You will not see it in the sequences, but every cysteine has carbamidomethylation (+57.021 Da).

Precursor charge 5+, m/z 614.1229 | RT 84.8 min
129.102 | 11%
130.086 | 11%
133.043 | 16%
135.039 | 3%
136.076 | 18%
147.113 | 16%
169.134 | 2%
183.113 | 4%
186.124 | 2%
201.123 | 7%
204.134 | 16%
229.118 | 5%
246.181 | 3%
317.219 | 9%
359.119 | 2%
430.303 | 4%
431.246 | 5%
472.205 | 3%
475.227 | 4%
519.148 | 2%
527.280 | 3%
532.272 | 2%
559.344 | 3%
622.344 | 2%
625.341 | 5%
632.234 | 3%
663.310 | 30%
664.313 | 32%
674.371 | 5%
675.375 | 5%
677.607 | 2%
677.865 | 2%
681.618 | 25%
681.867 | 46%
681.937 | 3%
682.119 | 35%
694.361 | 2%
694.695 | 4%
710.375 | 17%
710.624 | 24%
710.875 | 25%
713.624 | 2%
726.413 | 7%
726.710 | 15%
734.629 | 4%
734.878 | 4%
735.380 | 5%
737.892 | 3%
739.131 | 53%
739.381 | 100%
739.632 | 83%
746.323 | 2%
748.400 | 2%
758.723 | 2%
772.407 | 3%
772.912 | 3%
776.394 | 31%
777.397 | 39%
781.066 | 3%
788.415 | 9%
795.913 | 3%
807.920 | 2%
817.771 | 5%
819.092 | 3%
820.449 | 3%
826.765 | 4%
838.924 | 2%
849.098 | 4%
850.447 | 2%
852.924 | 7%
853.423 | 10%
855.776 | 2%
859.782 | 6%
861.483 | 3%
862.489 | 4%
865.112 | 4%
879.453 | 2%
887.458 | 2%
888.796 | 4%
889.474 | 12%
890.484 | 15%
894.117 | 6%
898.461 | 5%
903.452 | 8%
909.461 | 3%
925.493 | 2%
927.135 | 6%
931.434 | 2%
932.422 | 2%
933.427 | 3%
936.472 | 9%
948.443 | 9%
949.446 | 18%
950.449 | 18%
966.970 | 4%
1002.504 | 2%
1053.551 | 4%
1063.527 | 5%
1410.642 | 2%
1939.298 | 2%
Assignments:
ion	m/z
y1	147.113
y2	246.181
y7	925.493
y8	1053.551
y8++	527.280
y10++	625.341
y17+++	694.361
y18+++	726.710
y19+++	781.066
b2	229.118
b6	726.413
b7	889.474
b15++	909.461
y1-H2O	129.102
y1-NH3	130.086
b14-H2O++	820.449
a2	201.123
a7	861.483
imm C(cam)	133.043
imm Y	136.076
y17+++ iso1	694.695
Candidate: IDDIRLYPTIRDVSCPVQSRICYVK
Confidence: very likely
Chemical formula: C134H220N38O40S2
Monoisotopic mass: 3065.5790 Da
Precursor mass error: -0.3 ppm
Bond coverage: 9 of 24
Protein: Probable splicing factor, arginine/serine-rich 7 (LOC113503821, A0A7E5WLV7)
Position in protein: 39-63
Organism: Trichoplusia ni
Precursor neutral mass: 3065.578 Da

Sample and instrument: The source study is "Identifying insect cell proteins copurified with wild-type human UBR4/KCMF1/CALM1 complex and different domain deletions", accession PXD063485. Biological source: Trichoplusia ni. Experimental condition: strain: High Five cells; material: purified recombinant human UBR4/KCMF1/CALM1 complex with copurified insect proteins; extract: HisTrap affinity and size-exclusion purification. Enzyme used for proteolysis: trypsin. These are HCD spectra acquired on Orbitrap Exploris 480.